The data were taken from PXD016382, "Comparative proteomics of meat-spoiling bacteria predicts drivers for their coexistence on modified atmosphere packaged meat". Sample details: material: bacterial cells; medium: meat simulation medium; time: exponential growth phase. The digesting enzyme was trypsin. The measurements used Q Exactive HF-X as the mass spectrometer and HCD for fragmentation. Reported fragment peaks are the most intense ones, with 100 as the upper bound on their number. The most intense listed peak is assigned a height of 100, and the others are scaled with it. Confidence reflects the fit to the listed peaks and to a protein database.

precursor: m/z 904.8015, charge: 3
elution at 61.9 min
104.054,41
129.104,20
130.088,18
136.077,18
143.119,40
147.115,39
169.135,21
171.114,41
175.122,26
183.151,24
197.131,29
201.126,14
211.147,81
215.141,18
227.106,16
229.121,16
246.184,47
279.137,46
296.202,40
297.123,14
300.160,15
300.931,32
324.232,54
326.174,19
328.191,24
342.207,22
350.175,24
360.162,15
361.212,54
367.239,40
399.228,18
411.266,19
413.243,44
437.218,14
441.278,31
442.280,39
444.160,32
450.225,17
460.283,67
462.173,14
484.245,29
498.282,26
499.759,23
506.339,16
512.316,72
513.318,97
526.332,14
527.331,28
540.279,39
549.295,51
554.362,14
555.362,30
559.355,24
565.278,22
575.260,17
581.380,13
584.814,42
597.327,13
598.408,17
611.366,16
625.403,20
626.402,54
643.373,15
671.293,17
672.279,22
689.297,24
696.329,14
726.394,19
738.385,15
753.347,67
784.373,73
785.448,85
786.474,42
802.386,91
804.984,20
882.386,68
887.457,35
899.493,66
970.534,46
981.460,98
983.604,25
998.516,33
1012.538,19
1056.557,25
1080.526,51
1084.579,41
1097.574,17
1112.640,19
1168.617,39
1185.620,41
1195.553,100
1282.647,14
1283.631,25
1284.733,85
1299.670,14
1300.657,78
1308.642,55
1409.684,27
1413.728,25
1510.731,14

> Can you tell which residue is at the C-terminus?
Lysine, i.e. K.

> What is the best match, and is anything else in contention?
EANM[+15.9949]LNIPVVAMIDTNANPEVVDVK
Posterior probability: 99%

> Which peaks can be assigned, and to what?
{"802.386": "b7", "785.448": "y7", "1300.657": "y12", "784.373": "b7-H2O", "460.283": "y4", "899.493": "y8", "361.212": "y3", "246.184": "y2", "970.534": "y9", "413.243": "internal VVDV", "1084.579": "y10", "1185.620": "y11", "104.054": "immonium M", "367.239": "internal PVVA", "296.202": "internal PVV", "147.115": "y1", "1168.617": "b11", "998.516": "b9", "444.160": "b4-H2O", "498.282": "internal PVVAM", "1283.631": "y12-NH3", "1413.728": "y13", "689.297": "b6", "559.355": "y5", "328.191": "internal EVV", "672.279": "b6-NH3", "129.104": "y1-H2O", "326.174": "internal PEV", "1012.538": "y19(2+)", "130.088": "y1-NH3", "575.260": "b5", "671.293": "b6-H2O", "1097.574": "b10", "611.366": "internal PVVAMI", "738.385": "b7-CH4SO", "360.162": "internal MID", "297.123": "b3-H2O", "1282.647": "y12-H2O", "1510.731": "b14-NH3", "1299.670": "b12", "462.173": "b4"}
Likely co-fragmented peptide: GIETTLDVVEGMQFDR (2+, m/z 905.45): b2 171.114, y1 175.122, b3 300.160, y3 437.218, y4 565.278, y6 753.347, y7 882.386, y8 981.460, y9 1080.526, y10 1195.553, y11 1308.642, y12 1409.684